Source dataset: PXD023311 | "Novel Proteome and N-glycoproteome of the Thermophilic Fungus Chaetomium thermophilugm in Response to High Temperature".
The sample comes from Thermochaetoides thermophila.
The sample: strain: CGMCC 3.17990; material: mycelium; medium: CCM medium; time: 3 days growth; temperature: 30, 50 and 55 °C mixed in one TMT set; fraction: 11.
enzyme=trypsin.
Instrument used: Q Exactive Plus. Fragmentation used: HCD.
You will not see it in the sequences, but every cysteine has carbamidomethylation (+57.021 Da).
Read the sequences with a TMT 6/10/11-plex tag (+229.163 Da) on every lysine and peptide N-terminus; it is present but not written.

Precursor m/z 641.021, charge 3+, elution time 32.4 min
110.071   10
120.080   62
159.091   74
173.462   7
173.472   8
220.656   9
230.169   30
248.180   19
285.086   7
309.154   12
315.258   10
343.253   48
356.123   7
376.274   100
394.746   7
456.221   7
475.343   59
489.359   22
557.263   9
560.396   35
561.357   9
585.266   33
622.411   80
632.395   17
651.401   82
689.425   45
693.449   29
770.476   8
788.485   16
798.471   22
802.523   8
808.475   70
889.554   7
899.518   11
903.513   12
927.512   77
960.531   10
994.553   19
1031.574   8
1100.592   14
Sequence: IPPNFEWN(+0.98)AFVK [99%]
Share of listed intensity explained: 74%
Bond coverage: 9 of 11
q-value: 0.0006
Source protein: PH domain-containing protein (CTHT_0043960, G0S8Z2)
Observed mass: 1920.041 Da
Order taken from the database: P2-N4
What each peak is: 120.080 = imm(F), 159.091 = imm(W), 230.169 = tag ion, 309.154 = int. PPN, 315.258 = a1, 343.253 = b1, 376.274 = y1, 456.221 = int. PPNF, 475.343 = y2, 585.266 = int. PPNFE, 622.411 = y3, 651.401 = b4, 693.449 = y4, 770.476 = a5, 798.471 = b5, 808.475 = y5, 899.518 = a6, 927.512 = b6, 994.553 = y6